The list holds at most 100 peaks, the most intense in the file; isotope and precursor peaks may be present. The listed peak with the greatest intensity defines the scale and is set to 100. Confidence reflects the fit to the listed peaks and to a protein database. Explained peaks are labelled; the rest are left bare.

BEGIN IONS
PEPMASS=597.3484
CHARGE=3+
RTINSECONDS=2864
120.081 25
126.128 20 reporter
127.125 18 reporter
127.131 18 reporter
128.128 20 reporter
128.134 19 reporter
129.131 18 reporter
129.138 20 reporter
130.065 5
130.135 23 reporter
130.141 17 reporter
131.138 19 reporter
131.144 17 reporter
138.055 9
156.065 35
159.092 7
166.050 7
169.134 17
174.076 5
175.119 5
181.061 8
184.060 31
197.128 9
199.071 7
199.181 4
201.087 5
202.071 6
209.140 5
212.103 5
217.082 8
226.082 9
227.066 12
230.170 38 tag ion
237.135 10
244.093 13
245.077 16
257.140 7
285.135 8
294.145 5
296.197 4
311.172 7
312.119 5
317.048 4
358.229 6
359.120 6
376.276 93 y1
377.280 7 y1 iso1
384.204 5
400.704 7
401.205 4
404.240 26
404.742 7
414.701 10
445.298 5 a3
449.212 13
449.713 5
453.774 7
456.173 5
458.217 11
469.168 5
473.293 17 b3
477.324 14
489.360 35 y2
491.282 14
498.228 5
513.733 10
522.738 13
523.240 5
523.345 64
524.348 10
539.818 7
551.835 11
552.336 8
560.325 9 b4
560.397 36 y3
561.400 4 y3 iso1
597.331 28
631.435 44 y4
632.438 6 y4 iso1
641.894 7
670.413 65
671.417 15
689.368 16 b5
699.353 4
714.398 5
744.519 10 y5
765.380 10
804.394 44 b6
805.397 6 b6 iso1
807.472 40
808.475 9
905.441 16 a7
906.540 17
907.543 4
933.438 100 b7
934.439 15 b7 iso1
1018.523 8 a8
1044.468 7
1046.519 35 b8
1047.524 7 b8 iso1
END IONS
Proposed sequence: [+229.1629]-GSVSEDELIAAIK[+229.1629]
Estimated probability: 99%
PTMs: a TMT 6/10/11-plex tag on the N-terminus and a TMT 6/10/11-plex tag on K13
Calculated mass: 1789.0239 Da
Precursor error: -0.3 ppm
Bond coverage: 10 of 12
Neutral mass: 1789.023 Da

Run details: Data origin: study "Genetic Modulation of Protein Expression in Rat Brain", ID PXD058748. Source species: Rattus norvegicus. Experimental condition: material: whole brain. Protease used: trypsin. Fragment spectra were generated by HCD and measured on Orbitrap Fusion.